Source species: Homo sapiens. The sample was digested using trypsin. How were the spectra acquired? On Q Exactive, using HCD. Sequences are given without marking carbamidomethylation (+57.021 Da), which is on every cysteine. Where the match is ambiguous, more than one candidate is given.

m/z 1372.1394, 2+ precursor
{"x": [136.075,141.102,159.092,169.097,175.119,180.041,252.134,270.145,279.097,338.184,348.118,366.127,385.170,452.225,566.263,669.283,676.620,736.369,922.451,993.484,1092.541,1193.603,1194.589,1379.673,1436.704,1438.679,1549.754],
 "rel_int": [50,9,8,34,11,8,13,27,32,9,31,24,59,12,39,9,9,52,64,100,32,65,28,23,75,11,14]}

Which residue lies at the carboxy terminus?
Arginine, i.e. R.

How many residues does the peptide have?
25 residues.

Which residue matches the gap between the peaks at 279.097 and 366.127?
The spacing of 87.030 matches serine (S), whose residue mass is 87.032.

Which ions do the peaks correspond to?
175.119 → y1 +R
338.184 → y2 +Y
452.225 → y3 +N
566.263 → y4 +N
736.369 → y5 +K(ac)
922.451 → y6 +W
993.484 → y7 +A
1092.541 → y8 +V
1193.603 → y9 +T
1379.673 → y10 +W
1436.704 → y11 +G
279.097 → b2 +YD
366.127 → b3 +S
348.118 → b3-H2O
141.102 → int AP-CO
169.097 → int AP
252.134 → int PAT-H2O
270.145 → int PAT
385.170 → int PATD
136.075 → imm. Y
159.092 → imm. W

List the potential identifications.
YDSAPATDGSGTALGWTVAWK(ac)NNYR
Assignment confidence: fairly confident, 90%
Lower-ranked matches: n/a